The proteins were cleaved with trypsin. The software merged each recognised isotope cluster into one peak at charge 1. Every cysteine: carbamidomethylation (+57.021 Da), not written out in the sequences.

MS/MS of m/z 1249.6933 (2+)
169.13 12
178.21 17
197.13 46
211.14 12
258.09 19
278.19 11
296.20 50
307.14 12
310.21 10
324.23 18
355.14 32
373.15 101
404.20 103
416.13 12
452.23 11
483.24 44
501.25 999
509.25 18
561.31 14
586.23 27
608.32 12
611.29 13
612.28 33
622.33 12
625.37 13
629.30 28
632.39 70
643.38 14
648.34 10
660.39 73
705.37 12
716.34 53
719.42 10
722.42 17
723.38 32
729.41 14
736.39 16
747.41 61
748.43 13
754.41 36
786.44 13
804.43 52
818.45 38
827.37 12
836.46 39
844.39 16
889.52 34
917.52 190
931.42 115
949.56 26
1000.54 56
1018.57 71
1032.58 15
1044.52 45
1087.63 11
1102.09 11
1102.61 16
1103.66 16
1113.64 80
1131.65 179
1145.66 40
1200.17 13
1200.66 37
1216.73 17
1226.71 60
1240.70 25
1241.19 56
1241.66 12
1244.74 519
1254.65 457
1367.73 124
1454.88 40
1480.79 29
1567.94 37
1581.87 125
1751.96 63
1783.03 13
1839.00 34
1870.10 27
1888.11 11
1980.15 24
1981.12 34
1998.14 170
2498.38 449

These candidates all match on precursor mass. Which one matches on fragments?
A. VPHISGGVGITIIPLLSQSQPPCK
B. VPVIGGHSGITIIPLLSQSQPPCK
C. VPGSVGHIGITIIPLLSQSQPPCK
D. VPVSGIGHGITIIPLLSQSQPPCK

Choice B, VPVIGGHSGITIIPLLSQSQPPCK. Count the b and y ions that match: 27 for A, 30 for B, 26 for C and 28 for D.

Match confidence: very strong
Identified fragments: 169.13 a2; 197.13 b2; 211.14 int(IP); 258.09 int(PC); 278.19 b3-H2O; 296.20 b3; 307.14 y2; 310.21 int(PVI); 324.23 int(IIP); 355.14 int(PPC); 404.20 y3; 483.24 y4-H2O; 501.25 y4; 561.31 int(PVIGGH); 612.28 y5-NH3; 629.30 y5; 632.39 a7; 660.39 b7; 716.34 y6; 719.42 a8; 729.41 b8-H2O; 747.41 b8; 786.44 b9-H2O; 804.43 b9; 827.37 y7-NH3; 844.39 y7; 889.52 a10; 917.52 b10; 931.42 y8; 1000.54 b11-H2O; 1018.57 b11; 1044.52 y9; 1087.63 b22-H2O++; 1102.09 y21++; 1103.66 a12; 1113.64 b12-H2O; 1131.65 b12; 1200.17 y23++; 1226.71 b13-H2O; 1240.70 precursor-H2O++; 1241.19 precursor-NH3++; 1244.74 b13; 1254.65 y11; 1367.73 y12; 1454.88 b15; 1480.79 y13; 1567.94 b16; 1581.87 y14; 1751.96 y16; 1783.03 b18; 1839.00 y17; 1870.10 b19; 1980.15 b20-H2O; 1981.12 b20-NH3; 1998.14 b20; 2498.38 precursor